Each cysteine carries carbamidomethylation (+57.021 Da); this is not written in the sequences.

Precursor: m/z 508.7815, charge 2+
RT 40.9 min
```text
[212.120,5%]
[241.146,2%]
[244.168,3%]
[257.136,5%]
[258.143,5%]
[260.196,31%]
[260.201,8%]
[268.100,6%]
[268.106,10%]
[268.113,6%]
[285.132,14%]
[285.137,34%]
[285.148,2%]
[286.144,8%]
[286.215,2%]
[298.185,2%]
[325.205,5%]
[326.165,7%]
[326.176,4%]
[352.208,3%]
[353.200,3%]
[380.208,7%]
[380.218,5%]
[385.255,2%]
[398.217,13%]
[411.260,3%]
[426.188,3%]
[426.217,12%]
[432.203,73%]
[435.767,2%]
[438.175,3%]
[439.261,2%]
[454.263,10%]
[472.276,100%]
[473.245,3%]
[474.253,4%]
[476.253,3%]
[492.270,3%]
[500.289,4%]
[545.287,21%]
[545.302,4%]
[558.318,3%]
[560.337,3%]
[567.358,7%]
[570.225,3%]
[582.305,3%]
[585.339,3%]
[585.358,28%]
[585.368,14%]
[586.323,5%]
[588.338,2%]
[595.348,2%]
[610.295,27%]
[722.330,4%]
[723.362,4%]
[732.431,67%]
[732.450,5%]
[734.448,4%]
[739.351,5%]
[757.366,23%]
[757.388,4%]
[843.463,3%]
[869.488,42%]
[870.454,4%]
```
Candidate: FHFLPDLK
How sure: firm
PTMs: none
Chemical formula: C51H73N11O11
Share of listed intensity explained: 64%
Backbone bonds with an ion: 6 of 7
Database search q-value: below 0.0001
Observed mass: 1015.548 Da
Residues whose order the peaks leave open: P5-D6
Peak annotations:
257.136 → a2
260.196 → y2
285.137 → b2
398.217 → int. HFL
432.203 → b3
454.263 → y4-H2O
472.276 → y4
545.287 → b4
585.358 → y5
732.431 → y6
739.351 → b6-H2O
757.366 → b6
869.488 → y7
870.454 → b7

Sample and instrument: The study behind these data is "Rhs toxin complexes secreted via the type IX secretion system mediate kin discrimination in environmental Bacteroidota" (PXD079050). Biological source: Chryseobacterium nematophagum. Experimental condition: material: culture supernatant (secreted proteins); genotype: wild type; time: overnight culture; extract: TCA precipitation. The peptides come from proteins digested with trypsin. For these measurements the instrument was timsTOF HT.